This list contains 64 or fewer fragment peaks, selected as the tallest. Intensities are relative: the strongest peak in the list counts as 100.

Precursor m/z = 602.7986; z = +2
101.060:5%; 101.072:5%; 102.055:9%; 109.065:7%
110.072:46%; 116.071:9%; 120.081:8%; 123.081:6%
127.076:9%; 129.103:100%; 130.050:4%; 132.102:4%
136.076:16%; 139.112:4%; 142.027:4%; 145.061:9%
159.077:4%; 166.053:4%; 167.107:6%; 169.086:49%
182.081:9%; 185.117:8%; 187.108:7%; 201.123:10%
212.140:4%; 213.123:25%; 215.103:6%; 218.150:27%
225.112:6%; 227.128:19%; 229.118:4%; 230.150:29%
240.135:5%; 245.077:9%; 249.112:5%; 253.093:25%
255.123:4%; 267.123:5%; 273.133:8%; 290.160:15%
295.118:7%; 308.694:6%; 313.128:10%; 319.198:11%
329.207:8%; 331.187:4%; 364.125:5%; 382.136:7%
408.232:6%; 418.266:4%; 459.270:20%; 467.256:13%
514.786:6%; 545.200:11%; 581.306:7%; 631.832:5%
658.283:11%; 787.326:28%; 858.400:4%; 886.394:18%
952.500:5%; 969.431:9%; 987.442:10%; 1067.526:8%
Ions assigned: y2 +KA (218.150), y3 +T (319.198), y4 +V (418.266), y8 (952.500), y9 +D (1067.526), b2 +HD (253.093), b3 +E (382.136), b4 +Y (545.200), b5 +L (658.283), b6 +E (787.326), b7 +V (886.394), b8 +T (987.442), y2-NH3 (201.123), b3-H2O (364.125), b8-H2O (969.431), a7 (858.400), imm. E (102.055), imm. H (110.072), imm. Y (136.076)
Best hit: HDEYLEVTKA 0.99
Mods: none; Elemental formula: C53H81N13O19; Theoretical neutral mass: 1203.5772 Da; Backbone bonds with an ion: 8 of 9; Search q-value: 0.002; Species: Mus musculus

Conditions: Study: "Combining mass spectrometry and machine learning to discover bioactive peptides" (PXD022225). Material from Mus musculus was analysed. Recorded for this sample: material: brain; strain: C57BL/KS; genotype: Lepr db/+; health: lean control; time: age 15 weeks. The peptides were measured without protease digestion. Ions fragmented via HCD.